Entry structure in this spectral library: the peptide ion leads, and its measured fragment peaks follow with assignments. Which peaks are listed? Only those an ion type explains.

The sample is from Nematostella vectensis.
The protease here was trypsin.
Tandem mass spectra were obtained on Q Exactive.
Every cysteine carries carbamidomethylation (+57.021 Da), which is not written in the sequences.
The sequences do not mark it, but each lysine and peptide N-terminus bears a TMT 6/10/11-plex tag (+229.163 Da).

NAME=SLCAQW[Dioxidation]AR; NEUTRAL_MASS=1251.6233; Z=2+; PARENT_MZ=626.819
m/e, Int. %, ion
101.071, 11, immonium Q
112.087, 19, immonium R-NH3
133.043, 6, immonium C(cam)
157.108, 4, y1-H2O+
158.092, 23, y1-NH3+
175.118, 73, y1+
200.102, 7, int(AQ)
229.129, 14, y2-NH3+
230.169, 71, whole tag
232.074, 4, int(CA)
246.155, 12, y2+
289.206, 15, a1+
317.201, 42, b1+
347.134, 4, int(QW[Dioxidation])
360.133, 5, int(CAQ)
402.290, 11, a2+
418.171, 7, int(AQW[Dioxidation])
430.285, 27, b2+
447.197, 100, y3-NH3+
464.224, 5, y3+
562.320, 14, a3+
590.315, 45, b3+
592.282, 7, y4+
633.357, 10, a4+
661.351, 40, b4+
663.318, 14, y5+
761.414, 11, a5+
789.409, 42, b5+
823.349, 25, y6+
936.432, 26, y7+
979.483, 12, a6+
1007.478, 21, b6+
$$$$
ID confidence: fairly confident